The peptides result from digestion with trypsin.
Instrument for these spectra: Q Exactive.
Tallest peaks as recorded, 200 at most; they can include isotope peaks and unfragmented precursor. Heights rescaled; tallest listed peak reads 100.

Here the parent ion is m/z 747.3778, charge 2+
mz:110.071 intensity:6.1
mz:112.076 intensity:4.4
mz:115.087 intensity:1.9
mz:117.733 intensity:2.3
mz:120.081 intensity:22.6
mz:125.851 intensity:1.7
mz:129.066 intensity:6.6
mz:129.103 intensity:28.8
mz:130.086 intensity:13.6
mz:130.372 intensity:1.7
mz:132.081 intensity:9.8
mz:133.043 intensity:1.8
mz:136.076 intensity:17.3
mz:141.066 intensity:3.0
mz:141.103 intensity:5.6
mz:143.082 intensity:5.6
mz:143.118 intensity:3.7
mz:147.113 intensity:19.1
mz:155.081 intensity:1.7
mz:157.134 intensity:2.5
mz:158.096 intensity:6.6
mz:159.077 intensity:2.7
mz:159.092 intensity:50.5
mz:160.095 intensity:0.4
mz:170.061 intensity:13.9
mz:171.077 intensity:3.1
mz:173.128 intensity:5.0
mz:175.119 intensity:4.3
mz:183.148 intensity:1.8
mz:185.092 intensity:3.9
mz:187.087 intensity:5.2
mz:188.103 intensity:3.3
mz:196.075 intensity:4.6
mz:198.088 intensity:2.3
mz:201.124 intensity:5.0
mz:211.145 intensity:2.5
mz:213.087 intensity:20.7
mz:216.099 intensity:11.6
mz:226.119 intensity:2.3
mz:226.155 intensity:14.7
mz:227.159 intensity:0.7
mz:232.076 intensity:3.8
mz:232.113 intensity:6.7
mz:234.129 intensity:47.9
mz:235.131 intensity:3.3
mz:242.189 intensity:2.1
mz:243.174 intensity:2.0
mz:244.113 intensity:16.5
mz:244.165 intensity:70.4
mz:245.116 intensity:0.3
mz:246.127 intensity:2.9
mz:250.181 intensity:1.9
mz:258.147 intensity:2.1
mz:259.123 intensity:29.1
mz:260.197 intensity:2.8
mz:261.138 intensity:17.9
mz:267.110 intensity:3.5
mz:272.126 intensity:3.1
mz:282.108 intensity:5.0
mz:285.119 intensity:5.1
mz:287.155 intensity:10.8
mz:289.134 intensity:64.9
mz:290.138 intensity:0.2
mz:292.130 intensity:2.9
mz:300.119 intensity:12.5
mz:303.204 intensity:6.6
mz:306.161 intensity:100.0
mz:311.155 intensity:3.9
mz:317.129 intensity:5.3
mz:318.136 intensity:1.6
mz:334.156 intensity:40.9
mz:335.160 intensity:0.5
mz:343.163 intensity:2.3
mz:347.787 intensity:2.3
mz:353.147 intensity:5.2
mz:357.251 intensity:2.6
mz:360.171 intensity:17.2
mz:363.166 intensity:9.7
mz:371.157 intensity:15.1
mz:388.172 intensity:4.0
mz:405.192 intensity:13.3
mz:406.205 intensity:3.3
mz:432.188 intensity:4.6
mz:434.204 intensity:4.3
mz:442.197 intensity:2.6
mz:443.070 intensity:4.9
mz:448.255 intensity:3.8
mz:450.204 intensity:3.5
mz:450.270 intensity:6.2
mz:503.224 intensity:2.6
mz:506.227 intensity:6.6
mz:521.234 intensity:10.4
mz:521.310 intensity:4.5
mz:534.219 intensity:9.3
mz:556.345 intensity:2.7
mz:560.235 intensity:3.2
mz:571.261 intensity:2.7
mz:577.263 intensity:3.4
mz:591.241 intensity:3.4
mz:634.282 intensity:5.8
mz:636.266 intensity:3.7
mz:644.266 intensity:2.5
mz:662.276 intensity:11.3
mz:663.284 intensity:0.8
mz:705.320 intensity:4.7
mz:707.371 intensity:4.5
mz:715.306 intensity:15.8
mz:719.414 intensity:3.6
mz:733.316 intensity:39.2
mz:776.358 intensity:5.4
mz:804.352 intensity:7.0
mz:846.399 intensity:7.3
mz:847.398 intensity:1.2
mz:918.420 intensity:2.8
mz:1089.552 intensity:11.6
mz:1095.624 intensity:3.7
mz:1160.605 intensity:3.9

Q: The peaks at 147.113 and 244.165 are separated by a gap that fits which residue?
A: The spacing comes out at 97.052. That corresponds to proline (P), residue mass 97.053.

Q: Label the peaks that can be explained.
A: 147.113 is y1; 244.165 is y2; 357.251 is y3; 556.345 is y6; 719.414 is y7; 1089.552 is y11; 1160.605 is y12; 334.156 is b2; 405.192 is b3; 129.103 is y1-H2O; 130.086 is y1-NH3; 226.155 is y2-H2O; 306.161 is a2; 282.108 is internal PDS-H2O; 292.130 is internal AYG; 300.119 is internal PDS; 363.166 is internal AYGA; 371.157 is internal APDS; 534.219 is internal PDSAY; 591.241 is internal PDSAYG; 120.081 is imm(F); 136.076 is imm(Y); 159.092 is imm(W); 160.095 is imm(W)+i; 227.159 is y2-H2O+i; 335.160 is b2+i

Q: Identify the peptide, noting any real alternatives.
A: WFAPDSAYGAAIPK 99%

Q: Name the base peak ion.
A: That's a2 at m/z 306.161, in other words the first 2 residues (WF), charge 1+, minus CO.

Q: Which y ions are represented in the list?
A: y1, y2, y3, y6, y7, y11 and y12.

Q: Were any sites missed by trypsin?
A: No missed cleavages.